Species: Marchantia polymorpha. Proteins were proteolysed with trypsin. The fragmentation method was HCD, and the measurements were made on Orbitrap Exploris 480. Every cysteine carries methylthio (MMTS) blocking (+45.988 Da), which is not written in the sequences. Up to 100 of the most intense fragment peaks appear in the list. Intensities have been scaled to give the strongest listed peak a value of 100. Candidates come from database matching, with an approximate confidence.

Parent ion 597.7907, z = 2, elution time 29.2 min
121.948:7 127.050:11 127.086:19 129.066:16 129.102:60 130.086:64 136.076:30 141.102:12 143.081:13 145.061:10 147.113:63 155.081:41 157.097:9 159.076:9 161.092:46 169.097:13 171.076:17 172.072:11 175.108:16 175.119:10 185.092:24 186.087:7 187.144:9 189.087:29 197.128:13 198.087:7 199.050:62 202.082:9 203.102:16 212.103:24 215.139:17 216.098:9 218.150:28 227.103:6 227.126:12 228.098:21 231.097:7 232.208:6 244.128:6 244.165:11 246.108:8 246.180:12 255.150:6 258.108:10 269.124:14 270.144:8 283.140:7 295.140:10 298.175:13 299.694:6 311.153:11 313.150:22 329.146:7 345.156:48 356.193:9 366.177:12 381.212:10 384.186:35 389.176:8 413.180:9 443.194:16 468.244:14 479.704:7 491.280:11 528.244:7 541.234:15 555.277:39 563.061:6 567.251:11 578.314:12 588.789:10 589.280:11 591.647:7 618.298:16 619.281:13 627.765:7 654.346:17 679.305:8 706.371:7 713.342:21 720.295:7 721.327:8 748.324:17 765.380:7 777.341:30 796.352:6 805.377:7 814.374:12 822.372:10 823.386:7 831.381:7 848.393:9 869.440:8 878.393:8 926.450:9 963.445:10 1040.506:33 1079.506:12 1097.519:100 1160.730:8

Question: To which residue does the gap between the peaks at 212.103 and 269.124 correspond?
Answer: Gap 57.021: glycine (G), residue mass 57.021.

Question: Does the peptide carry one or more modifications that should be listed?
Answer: No.

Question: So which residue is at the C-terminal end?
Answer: K (lysine).

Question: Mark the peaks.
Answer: 147.113 y1, 218.150 y2, 381.212 y3, 468.244 y4, 555.277 y5, 654.346 y6, 869.440 y8, 926.450 y9, 1040.506 y11, 1097.519 y12, 155.081 b2, 212.103 b3, 269.124 b4, 413.180 b6, 541.234 b7, 814.374 b10, 129.102 y1-18, 130.086 y1-17, 765.380 y7-17, 1079.506 y12-18, 796.352 b10-18, 127.086 a2, 588.789 prec-18(2+), 589.280 prec-17(2+), 172.072 internal-GGG, 202.082 internal-GGS, 136.076 imm Y

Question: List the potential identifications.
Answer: PGGGGSQVSSYAK (high, 99%)

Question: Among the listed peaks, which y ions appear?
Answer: y1, y2, y3, y4, y5, y6, y8, y9, y11 and y12.